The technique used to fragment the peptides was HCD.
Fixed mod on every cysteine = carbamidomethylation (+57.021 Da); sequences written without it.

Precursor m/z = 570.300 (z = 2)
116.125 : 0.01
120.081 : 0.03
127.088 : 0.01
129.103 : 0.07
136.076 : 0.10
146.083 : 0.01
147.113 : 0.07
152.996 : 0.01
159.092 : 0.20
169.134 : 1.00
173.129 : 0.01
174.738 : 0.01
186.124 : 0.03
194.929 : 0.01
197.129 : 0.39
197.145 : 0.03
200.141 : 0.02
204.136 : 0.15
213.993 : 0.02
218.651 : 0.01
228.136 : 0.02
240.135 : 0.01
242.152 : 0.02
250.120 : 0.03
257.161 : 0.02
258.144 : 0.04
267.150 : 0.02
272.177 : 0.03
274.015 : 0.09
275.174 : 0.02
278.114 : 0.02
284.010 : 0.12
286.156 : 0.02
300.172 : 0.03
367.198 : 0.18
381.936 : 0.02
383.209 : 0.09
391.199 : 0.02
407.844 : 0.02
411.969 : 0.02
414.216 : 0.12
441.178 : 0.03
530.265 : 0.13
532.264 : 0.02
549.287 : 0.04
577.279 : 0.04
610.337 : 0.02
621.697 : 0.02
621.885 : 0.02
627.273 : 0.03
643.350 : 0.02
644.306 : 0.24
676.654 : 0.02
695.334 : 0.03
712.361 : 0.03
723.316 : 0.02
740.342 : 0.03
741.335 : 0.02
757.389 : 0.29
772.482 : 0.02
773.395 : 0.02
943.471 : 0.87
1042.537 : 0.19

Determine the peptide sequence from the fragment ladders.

The precursor ion at m/z 570.300 carries charge 2+, so its neutral mass is 1138.585 Da.

y series, read from the C-terminus, starting from water plus a proton (19.018):
y1 147.113: +128.095 = K
y2 204.136: +57.023 = G
y3 367.198: +163.062 = Y
y4 530.265: +163.067 = Y
y5 644.306: +114.041 = N
y6 757.389: +113.083 = L/I
y7 943.471: +186.082 = W
y8 1042.537: +99.066 = V
Whole peptide (MH+) minus the last y ion: 97.06 = P

b ladder from the N-terminus, baseline proton = 1.007:
b2 197.129: +196.122 = possibly P + V
b3 383.209: +186.080 = W
b5 610.337: +227.128 = possibly A + R, or L/I + N, or Q + V
b6 773.395: +163.058 = Y
Spacing between the final b ion and MH+ minus water: 348.19 = an open gap

Assigned peptide PVWLNYYGK, theoretical mass 1138.581 Da. Telling L from I takes more than these masses.

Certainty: 99%
Explained peaks:
m/z 147.113: y1 +K
m/z 204.136: y2 +G
m/z 367.198: y3 +Y
m/z 530.265: y4 +Y
m/z 644.306: y5 +N
m/z 757.389: y6 +L
m/z 943.471: y7 +W
m/z 1042.537: y8 +V
m/z 197.129: b2 +PV
m/z 383.209: b3 +W
m/z 610.337: b5 +LN
m/z 773.395: b6 +Y
m/z 129.103: y1-H2O
m/z 186.124: y2-H2O
m/z 627.273: y5-NH3
m/z 169.134: a2
m/z 200.141: internal LN-CO
m/z 228.136: internal LN
m/z 250.120: internal NY-CO
m/z 272.177: internal WL-CO
m/z 278.114: internal NY
m/z 286.156: internal VW
m/z 300.172: internal WL
m/z 391.199: internal LNY
m/z 414.216: internal WLN
m/z 441.178: internal NYY
m/z 577.279: internal WLNY
m/z 136.076: imm Y
m/z 159.092: imm W